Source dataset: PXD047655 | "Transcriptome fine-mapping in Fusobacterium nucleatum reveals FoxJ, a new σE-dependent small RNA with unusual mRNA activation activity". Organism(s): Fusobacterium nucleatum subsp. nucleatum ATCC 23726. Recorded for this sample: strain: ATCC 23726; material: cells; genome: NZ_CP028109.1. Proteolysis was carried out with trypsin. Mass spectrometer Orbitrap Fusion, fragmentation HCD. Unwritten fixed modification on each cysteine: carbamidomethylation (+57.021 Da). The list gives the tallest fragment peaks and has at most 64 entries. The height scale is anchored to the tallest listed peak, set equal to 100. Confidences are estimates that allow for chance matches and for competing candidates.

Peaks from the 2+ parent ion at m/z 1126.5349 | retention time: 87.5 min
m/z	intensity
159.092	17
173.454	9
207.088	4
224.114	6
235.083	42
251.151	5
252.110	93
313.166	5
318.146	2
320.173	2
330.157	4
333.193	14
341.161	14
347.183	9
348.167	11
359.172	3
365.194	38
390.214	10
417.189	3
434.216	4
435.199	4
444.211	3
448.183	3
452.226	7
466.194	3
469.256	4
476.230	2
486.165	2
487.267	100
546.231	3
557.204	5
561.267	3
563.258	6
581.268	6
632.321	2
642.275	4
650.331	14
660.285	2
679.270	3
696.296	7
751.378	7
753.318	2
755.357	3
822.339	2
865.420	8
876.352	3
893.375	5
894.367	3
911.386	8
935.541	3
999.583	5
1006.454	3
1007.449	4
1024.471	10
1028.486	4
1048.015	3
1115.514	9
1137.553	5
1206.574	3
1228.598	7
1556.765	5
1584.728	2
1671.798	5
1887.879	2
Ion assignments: 487.27: y(4), 252.11: b(2), 235.08: b(2)-NH3, 365.19: b(3), 159.09: imm(W), 333.19: y(2), 341.16: internal-PGW, 650.33: y(5), 348.17: b(3)-NH3, 1024.47: b(10), 390.21: y(3), 347.18: b(3)-H2O, 1115.51: y(9), 911.39: b(9), 865.42: y(7), 696.30: b(6), 452.23: b(4), 1228.60: y(10), 751.38: y(6), 563.26: b(5)-H2O, 581.27: b(5), 224.11: a(2), 1137.55: b(11), 893.38: b(9)-H2O, 1671.80: y(15), 251.15: internal-HL, 1556.77: y(14), 434.22: b(4)-H2O, 435.20: b(4)-NH3, 1028.49: y(8), 1007.45: b(10)-NH3, 469.26: y(4)-H2O, 894.37: b(9)-NH3, 1206.57: b(12)-H2O, 679.27: b(6)-NH3, 466.19: internal-SYNT, 1006.45: b(10)-H2O, 1584.73: b(15)-H2O, 318.15: internal-YPG, 753.32: b(7), 1887.88: y(17), 822.34: b(8)-H2O
Proposed sequence: NHLSEN[Deamidated]GSAILSYNTYPGWK - 99%
Calculated monoisotopic mass: 2251.0546 Da
Precursor error: +0.3 ppm
Intensity explained: 87%
Protein match: Methyltransferase domain protein (HMPREF0397_0624, D5RBN9)
Taxon: Fusobacterium nucleatum
Measured neutral mass: 2251.055 Da
Order taken from the database: N1-H2, S8-A9, W19-K20